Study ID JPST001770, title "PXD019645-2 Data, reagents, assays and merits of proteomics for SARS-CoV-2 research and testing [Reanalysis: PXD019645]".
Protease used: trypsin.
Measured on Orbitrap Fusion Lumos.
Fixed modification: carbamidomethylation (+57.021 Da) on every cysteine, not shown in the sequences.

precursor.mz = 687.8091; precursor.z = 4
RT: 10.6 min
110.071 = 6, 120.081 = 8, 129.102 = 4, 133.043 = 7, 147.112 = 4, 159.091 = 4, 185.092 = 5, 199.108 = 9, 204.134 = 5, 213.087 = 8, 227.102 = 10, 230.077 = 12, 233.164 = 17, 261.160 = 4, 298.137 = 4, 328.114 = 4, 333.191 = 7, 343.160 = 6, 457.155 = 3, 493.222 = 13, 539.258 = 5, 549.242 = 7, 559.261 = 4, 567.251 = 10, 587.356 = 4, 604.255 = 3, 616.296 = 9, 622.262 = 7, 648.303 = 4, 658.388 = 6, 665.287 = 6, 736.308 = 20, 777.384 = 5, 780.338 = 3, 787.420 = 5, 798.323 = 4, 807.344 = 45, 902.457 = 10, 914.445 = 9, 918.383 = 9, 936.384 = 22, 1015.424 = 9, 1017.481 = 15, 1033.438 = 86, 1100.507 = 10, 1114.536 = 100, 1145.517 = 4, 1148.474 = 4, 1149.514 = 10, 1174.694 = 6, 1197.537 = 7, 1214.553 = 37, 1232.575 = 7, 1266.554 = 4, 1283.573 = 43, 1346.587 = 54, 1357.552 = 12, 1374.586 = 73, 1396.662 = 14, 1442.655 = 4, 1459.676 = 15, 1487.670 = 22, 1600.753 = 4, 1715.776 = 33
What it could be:
#1 NDLSHPIHADNCLLDPEANECWK	99%
Molecular formula: C116H174N34O40S2; Matched intensity: 66%; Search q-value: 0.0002; Observed mass: 2747.207 Da
Annotated peaks:
- immonium H, 110.071
- y1-H2O, 129.102
- immonium C(cam), 133.043
- y1, 147.112
- immonium W, 159.091
- internal DP-CO, 185.092
- internal PE-CO, 199.108
- internal DP, 213.087
- internal PE, 227.102
- b2, 230.077
- internal PEA, 298.137
- y2, 333.191
- b3, 343.160
- y3, 493.222
- a5, 539.258
- b5-H2O, 549.242
- b5, 567.251
- y4-H2O, 604.255
- y4, 622.262
- y5, 736.308
- b7, 777.384
- y6, 807.344
- b8, 914.445
- y7-H2O, 918.383
- y7, 936.384
- y8-H2O, 1015.424
- y8, 1033.438
- b10, 1100.507
- y9, 1148.474
- b11, 1214.553
- a12, 1346.587
- b12-NH3, 1357.552
- b12, 1374.586
- a13, 1459.676
- b13, 1487.670
- b14, 1600.753
- b15, 1715.776